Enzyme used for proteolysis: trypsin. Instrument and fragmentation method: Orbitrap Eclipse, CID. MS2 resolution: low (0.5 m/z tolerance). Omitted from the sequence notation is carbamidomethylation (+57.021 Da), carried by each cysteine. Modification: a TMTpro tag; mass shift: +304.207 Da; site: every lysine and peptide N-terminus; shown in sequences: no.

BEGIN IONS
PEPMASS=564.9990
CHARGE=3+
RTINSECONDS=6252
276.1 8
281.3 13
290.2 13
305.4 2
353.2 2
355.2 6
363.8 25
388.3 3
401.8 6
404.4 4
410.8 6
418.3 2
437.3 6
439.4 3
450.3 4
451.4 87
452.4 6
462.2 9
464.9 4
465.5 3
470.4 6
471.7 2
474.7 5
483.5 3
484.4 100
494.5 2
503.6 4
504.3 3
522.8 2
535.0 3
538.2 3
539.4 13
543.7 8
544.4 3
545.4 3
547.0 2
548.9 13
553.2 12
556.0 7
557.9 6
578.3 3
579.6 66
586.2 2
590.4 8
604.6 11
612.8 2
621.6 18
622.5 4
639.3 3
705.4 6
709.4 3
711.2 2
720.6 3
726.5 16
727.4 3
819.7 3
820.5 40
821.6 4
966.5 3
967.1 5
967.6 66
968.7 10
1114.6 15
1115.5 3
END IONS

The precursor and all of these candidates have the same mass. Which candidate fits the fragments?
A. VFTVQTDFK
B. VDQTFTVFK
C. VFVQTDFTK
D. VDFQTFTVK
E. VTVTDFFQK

E, peptide VTVTDFFQK. Looking at matched b and y ions, we get 3 for A, 2 for B, 3 for C, 4 for D and 14 for E.

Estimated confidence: 99%
Peak identities: 484.4 [b6^2+] | 451.4 [y1] | 579.6 [y2] | 967.6 [b6] | 820.5 [b5] | 363.8 [y3^2+] | 726.5 [y3] | 1114.6 [b7] | 548.9 [b7-H2O^2+] | 290.2 [y2^2+] | 604.6 [b3] | 968.7 [b6 13C] | 452.4 [y1 13C] | 437.3 [y4^2+] | 557.9 [b7^2+] | 705.4 [b4] | 410.8 [b5^2+] | 404.4 [b1] | 821.6 [b5 13C] | 545.4 [y6^2+] | 727.4 [y3 13C] | 1115.5 [b7 13C]